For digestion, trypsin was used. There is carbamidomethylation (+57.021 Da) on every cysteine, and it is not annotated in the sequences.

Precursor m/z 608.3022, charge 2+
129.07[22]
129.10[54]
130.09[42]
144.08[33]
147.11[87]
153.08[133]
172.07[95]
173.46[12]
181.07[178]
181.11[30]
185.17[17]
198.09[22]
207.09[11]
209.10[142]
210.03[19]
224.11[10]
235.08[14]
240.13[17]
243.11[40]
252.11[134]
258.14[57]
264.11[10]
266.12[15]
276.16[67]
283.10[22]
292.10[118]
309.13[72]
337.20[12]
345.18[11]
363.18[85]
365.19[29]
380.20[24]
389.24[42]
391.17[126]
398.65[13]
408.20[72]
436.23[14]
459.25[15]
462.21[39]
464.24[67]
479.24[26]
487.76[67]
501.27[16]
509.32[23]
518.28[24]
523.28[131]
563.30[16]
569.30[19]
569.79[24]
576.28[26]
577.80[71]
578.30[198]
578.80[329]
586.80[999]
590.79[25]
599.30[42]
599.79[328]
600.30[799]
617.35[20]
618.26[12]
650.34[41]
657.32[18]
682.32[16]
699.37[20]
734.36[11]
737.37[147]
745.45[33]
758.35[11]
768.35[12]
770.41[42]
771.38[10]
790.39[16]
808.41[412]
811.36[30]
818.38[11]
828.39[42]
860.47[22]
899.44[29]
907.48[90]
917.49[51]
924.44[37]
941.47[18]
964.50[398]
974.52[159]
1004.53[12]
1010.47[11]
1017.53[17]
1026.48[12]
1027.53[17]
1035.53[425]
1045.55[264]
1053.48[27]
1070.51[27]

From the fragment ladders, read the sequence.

The precursor has m/z 608.3022 and charge 2+, which gives a neutral mass of 1214.590 Da.

Reading from the C-terminal end, the y series starts at water plus a proton (19.018):
y1 147.11: +128.09 = K
y2 276.16: +129.05 = E
y4 464.24: +188.08 = perhaps G + M, or S + T (order unknown)
y5 563.30: +99.06 = V
y6 650.34: +87.04 = S
y7 737.37: +87.03 = S
y8 808.41: +71.04 = A
y9 907.48: +99.07 = V
y10 964.50: +57.02 = G
y11 1035.53: +71.03 = A
Step from the last y ion to MH+: 180.07 = H with the terminal +43.01

For the b series, read from the N-terminus and start from a proton (1.007):
b1 181.07: +180.06 = H with the terminal +43.01
b2 252.11: +71.04 = A
b3 309.13: +57.02 = G
b4 408.20: +99.07 = V
b5 479.24: +71.04 = A

Reading, N- to C-terminus: (+43.01)-HAGVASSV<gap 188.08>EK (unresolved stretches are given as masses).

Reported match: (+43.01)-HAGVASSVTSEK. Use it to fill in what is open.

188.08: TS, 188.080 by calculation
Its calculated mass is 1214.589 Da, and the precursor gives 1214.590.

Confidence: fairly high, 90%
Matched peaks: 147.11 is y1, 276.16 is y2, 464.24 is y4, 563.30 is y5, 650.34 is y6, 737.37 is y7, 808.41 is y8, 907.48 is y9, 964.50 is y10, 1035.53 is y11, 181.07 is b1, 252.11 is b2, 309.13 is b3, 408.20 is b4, 479.24 is b5, 129.10 is y1-H2O, 130.09 is y1-NH3, 258.14 is y2-H2O, 345.18 is y3-H2O, 790.39 is y8-H2O, 1017.53 is y11-H2O, 734.36 is b8-H2O, 153.08 is a1, 224.11 is a2, 380.20 is a4, 599.30 is prec-H2O^2+, 599.79 is prec-NH3^2+